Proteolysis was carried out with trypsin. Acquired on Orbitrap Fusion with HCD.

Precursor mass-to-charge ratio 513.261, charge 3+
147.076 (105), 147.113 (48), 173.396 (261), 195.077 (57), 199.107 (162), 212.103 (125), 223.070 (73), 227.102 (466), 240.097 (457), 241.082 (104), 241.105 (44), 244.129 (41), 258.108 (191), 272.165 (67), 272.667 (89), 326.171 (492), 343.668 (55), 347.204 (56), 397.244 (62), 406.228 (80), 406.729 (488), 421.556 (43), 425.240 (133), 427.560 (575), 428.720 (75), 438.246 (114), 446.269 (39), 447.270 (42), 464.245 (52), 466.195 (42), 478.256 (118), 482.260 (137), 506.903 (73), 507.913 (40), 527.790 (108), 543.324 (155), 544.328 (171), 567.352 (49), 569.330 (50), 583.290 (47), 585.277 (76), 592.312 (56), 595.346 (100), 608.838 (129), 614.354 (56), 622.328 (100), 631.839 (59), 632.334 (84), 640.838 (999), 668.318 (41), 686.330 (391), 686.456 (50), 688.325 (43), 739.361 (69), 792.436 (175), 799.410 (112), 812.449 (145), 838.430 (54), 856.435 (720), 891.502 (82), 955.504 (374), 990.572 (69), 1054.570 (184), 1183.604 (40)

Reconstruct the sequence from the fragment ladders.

Precursor m/z 513.261 at 3+ works out to 1536.761 Da neutral mass.

Reading the y ions from the C-terminus, with water plus a proton (19.018) as the start:
y1 147.113: +128.095 = K
y(n) 438.246: +291.133 = a mass that would fit Q + Y
y(n) 585.277: +147.031 = M(+15.99)
y(n) 686.330: +101.053 = T
y(n) 799.410: +113.080 = L/I
y(n) 856.435: +57.025 = G
y(n) 955.504: +99.069 = V
y(n) 1054.570: +99.066 = V
y(n) 1183.604: +129.034 = E
Delta (MH+ - last y): 354.16 = residues not identified by this step

b series read N-terminus first; origin at a proton (1.007):
b2 258.108: +257.101 = a mass that would fit A + W, or C(+57.02) + P, or E + Q
b(n) 739.361: +481.253 = residues not identified by this step

Joining the ladders at b 258.108 and y 1183.604: 97.06 = P

What the steps support is [257.101]PEVVGLTM(ox)[291.133]K; they leave the rest open. Read L as L or I.

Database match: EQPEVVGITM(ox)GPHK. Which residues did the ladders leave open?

257.101 = EQ (calculated 257.101)
291.133 = GPH (calculated 291.133)
Whole peptide: calculated 1536.761 Da, measured 1536.761.

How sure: very high
Labelled peaks:
y12²⁺: 640.838
y8: 856.435
y12³⁺: 427.560
internal PEV: 326.171
internal PE: 227.102
b2-H2O: 240.097
y6: 686.330
y9: 955.504
b2: 258.108
y10: 1054.570
y8-CH4SO: 792.436
internal PE-CO: 199.107
internal PEVVG: 482.260
internal PEVV: 425.240
y12-CH4SO²⁺: 608.838
y9²⁺: 478.256
y4: 438.246
y7: 799.410
y10²⁺: 527.790
b2-NH3: 241.082
internal PEVVGI: 595.346
y6-CH4SO: 622.328
y9-CH4SO: 891.502
y5: 585.277
y8²⁺: 428.720
y10-CH4SO: 990.572
b7: 739.361
y11²⁺: 592.312
y6²⁺: 343.668
y8-H2O: 838.430
y1: 147.113
b4-H2O: 466.195
y6-H2O: 668.318
y11: 1183.604